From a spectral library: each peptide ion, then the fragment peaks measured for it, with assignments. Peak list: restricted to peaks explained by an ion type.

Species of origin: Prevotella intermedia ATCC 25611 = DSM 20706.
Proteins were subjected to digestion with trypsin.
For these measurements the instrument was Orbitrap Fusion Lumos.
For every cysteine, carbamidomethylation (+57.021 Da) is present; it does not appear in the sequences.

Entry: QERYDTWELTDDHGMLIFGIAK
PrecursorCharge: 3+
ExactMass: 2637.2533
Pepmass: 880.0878
218.150|1.000 y2+; 129.102|0.990 y1-H2O+; 939.392|0.924 b15++;
873.873|0.871 b14++; 1108.471|0.803 b8+; 995.933|0.749 b16++;
147.113|0.674 y1+; 120.080|0.653 Imm-F; 159.092|0.611 Imm-W;
136.075|0.552 Imm-Y; 110.071|0.522 Imm-H; 692.301|0.520 b5+;
1552.654|0.482 b12+; 930.886|0.434 b15-NH3++; 130.086|0.423 y1-NH3+;
535.324|0.422 y5+; 987.428|0.379 b16-NH3++; 979.425|0.375 b7+;
949.555|0.342 y9+; 1052.478|0.317 b17++; 1155.023|0.306 b19++ iso1;
1043.970|0.276 b17-NH3++; 793.348|0.250 b6+; 1437.625|0.250 b11+;
930.391|0.234 b15-H2O++; 388.256|0.226 y4+; 986.931|0.213 b16-H2O++;
1221.548|0.193 b9+; 1146.010|0.187 b19-NH3++; 200.139|0.185 y2-H2O+;
201.123|0.178 y2-NH3+; 648.408|0.156 y6+; 845.357|0.145 b13++;
1154.521|0.145 b19++; 171.113|0.138 int(GI); 1086.609|0.136 y10+
Match confidence: 99%

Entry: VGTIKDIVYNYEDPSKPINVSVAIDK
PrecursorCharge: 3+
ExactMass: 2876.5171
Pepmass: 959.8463
129.102|1.000 a2+; 1055.610|0.928 y10+; 262.140|0.480 y2+;
136.076|0.477 Imm-Y; 313.187|0.434 int(PSK); 1367.789|0.390 y13+;
258.145|0.360 b3+; 826.504|0.339 b8+; 684.399|0.294 y13++;
446.262|0.291 y4+; 147.113|0.283 y1+; 614.351|0.261 b6+;
727.436|0.259 b7+; 325.187|0.250 int(PIN); 375.224|0.239 y3+;
1510.737|0.234 b13+; 240.135|0.224 b3-H2O+; 632.362|0.211 y6+;
424.256|0.191 int(PINV); 278.114|0.176 int(YN); 989.566|0.170 b9+;
244.129|0.170 y2-H2O+; 845.473|0.164 y8+; 343.234|0.160 a4+;
592.352|0.158 y11++; 1190.609|0.157 y21++ iso1; 216.135|0.155 int(SK);
130.086|0.132 y1-NH3+; 456.282|0.132 int(KDIV); 1026.518|0.130 y18++;
229.118|0.128 int(DI); 1103.602|0.126 b10+; 185.092|0.124 int(PS);
596.341|0.122 b6-H2O+; 353.219|0.119 b4-H2O+; 954.176|0.113 parent-NH3+++;
545.331|0.108 y5+; 1190.105|0.098 y21++; 357.214|0.097 y3-H2O+;
428.215|0.091 int(DPSK); 1074.052|0.090 b19++; 328.188|0.088 int(DIV);
699.440|0.087 a7+; 511.287|0.085 int(PINVS); 201.123|0.084 int(DI-CO);
371.229|0.083 b4+; 157.097|0.083 b2+; 242.186|0.080 int(IK);
1482.818|0.077 y14+; 1254.155|0.076 y22++; 1183.708|0.075 y11+;
731.433|0.073 y7+
Match confidence: 99%

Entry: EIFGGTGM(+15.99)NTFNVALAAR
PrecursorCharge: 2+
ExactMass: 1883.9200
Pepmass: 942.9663
501.315|1.000 y5+; 215.139|0.763 a2+; 1076.586|0.711 y10+;
1216.644|0.627 y12-CH4SO+; 861.495|0.574 y8+; 317.193|0.560 y3+;
962.543|0.520 y9+; 430.278|0.479 y4+; 175.119|0.462 y1+;
120.080|0.452 Imm-F; 714.427|0.430 y7+; 243.134|0.390 b2+;
1432.738|0.348 y15-CH4SO+ iso1; 1159.620|0.309 y11-CH4SO+; 246.156|0.261 y2+;
600.384|0.230 y6+; 1431.732|0.229 y15-CH4SO+; 1280.639|0.227 y12+;
1317.690|0.218 y13-CH4SO+; 1059.564|0.212 y10-NH3+; 1374.715|0.205 y14-CH4SO+;
205.097|0.166 int(FG); 262.119|0.147 int(FN); 1578.812|0.139 y16-CH4SO+;
1496.725|0.131 y15+ iso1; 345.157|0.126 int(NTF-H2O); 363.165|0.115 int(NTF);
1223.620|0.114 y11+; 1495.733|0.112 y15+; 216.098|0.108 int(NT);
429.212|0.100 b4-H2O+; 372.193|0.099 b3-H2O+; 229.130|0.075 y2-NH3+;
198.087|0.074 int(NT-H2O)
Match confidence: 99%

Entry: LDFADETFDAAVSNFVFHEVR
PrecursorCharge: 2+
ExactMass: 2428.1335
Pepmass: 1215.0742
1134.567|1.000 y9+; 1375.709|0.673 y12+; 1233.635|0.668 y10+;
1304.673|0.615 y11+; 1490.735|0.552 y13+; 120.080|0.537 Imm-F;
1637.802|0.473 y14+; 687.356|0.423 y5+; 540.288|0.400 y4+;
334.139|0.360 int(DFA); 274.187|0.331 y2+; 1739.856|0.316 y15+ iso1;
376.186|0.278 b3+; 1738.853|0.269 y15+; 229.118|0.263 b2+;
933.492|0.205 y7+; 175.118|0.204 y1+; 786.423|0.202 y6+;
1047.538|0.182 y8+; 403.230|0.177 y3+; 245.076|0.168 int(DE);
449.167|0.153 int(DFAD); 263.102|0.144 int(DF); 346.124|0.116 int(DET);
792.341|0.111 b7+; 1983.932|0.097 y17+ iso1; 562.251|0.096 b5+;
1358.686|0.092 y12-NH3+; 544.237|0.091 b5-H2O+; 774.328|0.089 b7-H2O+;
523.262|0.088 y4-NH3+; 447.223|0.087 b4+; 1867.898|0.086 y16+;
448.220|0.082 int(VSNF); 1620.775|0.081 y14-NH3+; 1473.710|0.081 y13-NH3+;
187.071|0.080 int(AD); 364.150|0.079 int(TFD); 691.295|0.078 b6+;
328.114|0.074 int(DET-H2O); 219.113|0.073 int(FA); 463.182|0.071 int(FADE);
235.107|0.070 int(DF-CO); 316.113|0.069 int(ADE); 191.117|0.068 int(FA-CO);
1982.927|0.065 y17+; 1287.641|0.064 y11-NH3+; 1117.535|0.064 y9-NH3+;
513.242|0.060 int(VFHE)
Match confidence: 99%